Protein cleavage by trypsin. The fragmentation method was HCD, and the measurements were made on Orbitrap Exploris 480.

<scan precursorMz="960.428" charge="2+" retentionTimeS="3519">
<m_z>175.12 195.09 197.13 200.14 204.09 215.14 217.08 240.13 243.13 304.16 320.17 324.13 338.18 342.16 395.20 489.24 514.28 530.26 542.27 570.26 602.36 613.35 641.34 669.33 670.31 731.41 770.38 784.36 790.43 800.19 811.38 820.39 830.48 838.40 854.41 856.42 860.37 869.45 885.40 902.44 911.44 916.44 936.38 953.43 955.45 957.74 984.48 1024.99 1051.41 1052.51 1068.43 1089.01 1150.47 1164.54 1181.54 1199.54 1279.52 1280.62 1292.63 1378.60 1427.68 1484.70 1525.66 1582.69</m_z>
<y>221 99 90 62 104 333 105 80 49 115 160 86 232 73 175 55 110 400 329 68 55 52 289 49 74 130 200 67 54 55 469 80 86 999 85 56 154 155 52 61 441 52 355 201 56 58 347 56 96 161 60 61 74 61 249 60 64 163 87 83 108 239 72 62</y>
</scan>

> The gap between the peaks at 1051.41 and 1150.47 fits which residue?
Measured gap 99.06 versus residue mass 99.07: a match to valine (V).

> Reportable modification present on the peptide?
Yes. The peptide carries the following: phosphorylation on S13.

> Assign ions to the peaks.
175.12 = y1, 195.09 = internal HG, 240.13 = internal PAA, 304.16 = y2, 320.17 = b3-H2O, 338.18 = b3, 342.16 = internal HGF, 395.20 = b4, 514.28 = a5, 530.26 = y4, 542.27 = b5, 613.35 = a6, 641.34 = b6, 670.31 = y6-H3PO4, 770.38 = b7, 811.38 = y15-H3PO4²⁺, 838.40 = y8-H3PO4, 860.37 = y15²⁺, 869.45 = b8, 911.44 = p-H3PO4²⁺, 936.38 = y8, 953.43 = y9-H3PO4, 984.48 = b9, 1051.41 = y9, 1052.51 = y10-H3PO4, 1150.47 = y10, 1181.54 = y11-H3PO4, 1279.52 = y11, 1280.62 = y12-H3PO4, 1292.63 = b13-H3PO4, 1378.60 = y12, 1427.68 = y13-H3PO4, 1484.70 = y14-H3PO4, 1525.66 = y13, 1582.69 = y14

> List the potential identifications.
VTHGFVEVDPAAS(ph)PEER
Confidence in the match: very strong, 99%
Alternative assignments: -

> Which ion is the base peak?
m/z 838.40: y8-H3PO4, the last 8 residues (PAASPEER), charge 1+ after loss of phosphoric acid.

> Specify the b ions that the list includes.
b3, b4, b5, b6, b7, b8 and b9.

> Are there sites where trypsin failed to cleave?
None were missed.

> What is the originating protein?
Amyloid-beta precursor-like protein (Q06BR2, Doryteuthis pealeii), residues 573 to 589.